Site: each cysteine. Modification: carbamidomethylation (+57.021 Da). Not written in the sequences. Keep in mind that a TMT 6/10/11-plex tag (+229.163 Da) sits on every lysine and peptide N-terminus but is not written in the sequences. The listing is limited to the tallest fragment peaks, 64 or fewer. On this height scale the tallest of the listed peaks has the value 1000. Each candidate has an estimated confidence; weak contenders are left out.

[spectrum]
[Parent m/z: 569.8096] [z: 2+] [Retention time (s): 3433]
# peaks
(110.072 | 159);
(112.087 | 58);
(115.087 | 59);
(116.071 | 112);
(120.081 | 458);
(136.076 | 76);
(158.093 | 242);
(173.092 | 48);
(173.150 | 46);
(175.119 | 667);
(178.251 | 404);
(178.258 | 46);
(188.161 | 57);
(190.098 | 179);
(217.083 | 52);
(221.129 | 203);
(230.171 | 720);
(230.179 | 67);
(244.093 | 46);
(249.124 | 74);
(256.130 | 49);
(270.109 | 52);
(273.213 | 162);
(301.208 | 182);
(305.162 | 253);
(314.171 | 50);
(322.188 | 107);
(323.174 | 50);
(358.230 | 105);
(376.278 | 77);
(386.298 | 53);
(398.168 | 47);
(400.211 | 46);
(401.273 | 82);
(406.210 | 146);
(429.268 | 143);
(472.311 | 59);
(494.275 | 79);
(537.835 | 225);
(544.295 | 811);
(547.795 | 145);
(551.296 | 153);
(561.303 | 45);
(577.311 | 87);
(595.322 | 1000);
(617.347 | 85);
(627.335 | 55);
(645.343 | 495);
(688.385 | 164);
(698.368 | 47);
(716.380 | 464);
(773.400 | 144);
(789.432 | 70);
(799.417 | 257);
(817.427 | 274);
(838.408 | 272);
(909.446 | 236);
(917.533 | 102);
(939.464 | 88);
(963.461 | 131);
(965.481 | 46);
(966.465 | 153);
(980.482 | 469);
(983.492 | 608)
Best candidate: AGADTATFR (firm)
Modified residues: only the fixed ones
Explained intensity: 65%
Cleavages seen: 8 of 8
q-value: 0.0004
Protein match: Ig domain protein group 2 domain protein (Dhaf_4728, B8FYX1)
Order taken from the database: none
Fragment matches: 112.087 (imm. R-NH3), 120.081 (imm. F), 158.093 (y1-NH3), 173.092 (int. TA), 175.119 (y1), 217.083 (int. DT), 221.129 (int. TF-CO), 230.171 (tag ion), 244.093 (int. GAD), 249.124 (int. TF), 273.213 (a1), 301.208 (b1), 305.162 (y2-NH3), 322.188 (y2), 358.230 (b2), 401.273 (a3), 406.210 (y3-NH3), 429.268 (b3), 494.275 (y4), 544.295 (b4), 577.311 (y5-H2O), 595.322 (y5), 617.347 (a5), 627.335 (b5-H2O), 645.343 (b5), 688.385 (a6), 698.368 (b6-H2O), 716.380 (b6), 789.432 (a7), 799.417 (b7-H2O), 817.427 (b7), 838.408 (y8)

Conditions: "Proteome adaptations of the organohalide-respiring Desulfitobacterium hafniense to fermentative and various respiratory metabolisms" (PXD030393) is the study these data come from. The sample was obtained from Desulfitobacterium hafniense DCB-2. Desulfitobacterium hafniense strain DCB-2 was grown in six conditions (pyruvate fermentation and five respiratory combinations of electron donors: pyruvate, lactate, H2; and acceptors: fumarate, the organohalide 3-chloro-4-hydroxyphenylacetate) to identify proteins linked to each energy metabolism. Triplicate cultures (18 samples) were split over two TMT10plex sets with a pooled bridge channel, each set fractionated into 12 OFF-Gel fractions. Sample conditions: strain: DCB-2; material: cells; extract: OFF-Gel peptide fraction; fraction: 04. Proteolysis was carried out with trypsin. Which instrument and fragmentation? Orbitrap Fusion Lumos and HCD.